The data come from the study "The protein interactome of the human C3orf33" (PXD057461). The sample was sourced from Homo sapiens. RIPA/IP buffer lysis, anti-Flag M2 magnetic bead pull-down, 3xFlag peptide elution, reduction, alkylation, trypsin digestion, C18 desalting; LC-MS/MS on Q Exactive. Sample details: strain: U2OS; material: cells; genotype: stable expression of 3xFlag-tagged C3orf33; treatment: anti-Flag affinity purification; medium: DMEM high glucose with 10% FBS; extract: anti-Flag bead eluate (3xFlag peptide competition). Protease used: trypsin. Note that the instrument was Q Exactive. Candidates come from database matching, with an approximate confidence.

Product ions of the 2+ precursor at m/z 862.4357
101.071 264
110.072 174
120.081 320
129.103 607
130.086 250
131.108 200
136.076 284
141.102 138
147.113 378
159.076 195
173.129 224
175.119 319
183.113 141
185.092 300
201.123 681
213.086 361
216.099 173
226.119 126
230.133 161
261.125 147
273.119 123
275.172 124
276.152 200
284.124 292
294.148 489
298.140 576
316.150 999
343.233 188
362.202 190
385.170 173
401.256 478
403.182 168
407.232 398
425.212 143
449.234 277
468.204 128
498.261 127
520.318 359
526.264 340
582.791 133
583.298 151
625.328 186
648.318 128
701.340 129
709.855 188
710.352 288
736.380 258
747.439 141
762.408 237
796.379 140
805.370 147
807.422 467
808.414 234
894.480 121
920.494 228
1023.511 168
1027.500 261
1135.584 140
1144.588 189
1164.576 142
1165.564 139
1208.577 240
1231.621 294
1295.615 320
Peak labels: y(1) = 147.11; y(2) = 294.15; y(3) = 407.23; y(4) = 520.32; y(6) = 747.44; y(7) = 894.48; y(8) = 1023.51; y(11) = 1295.62; y(11)++ = 648.32; b(2) = 201.12; b(3) = 316.15; b(7) = 701.34; y(1)-H2O = 129.10; y(1)-NH3 = 130.09; y(3)-CH4SO = 343.23; b(2)-H2O = 183.11; b(3)-H2O = 298.14; b(5)-H2O = 498.26; a(2) = 173.13; internal SGQ = 273.12; internal SDIS = 403.18; imm Q = 101.07
Candidate peptides:
  LSDISGQEM[+15.9949]NLLLM[+15.9949]K	0.99
Calculated mass: 1722.8532 Da; Error: +2.1 ppm; Share of listed intensity explained: 43%; Bond coverage: 10 of 14; Organism: Homo sapiens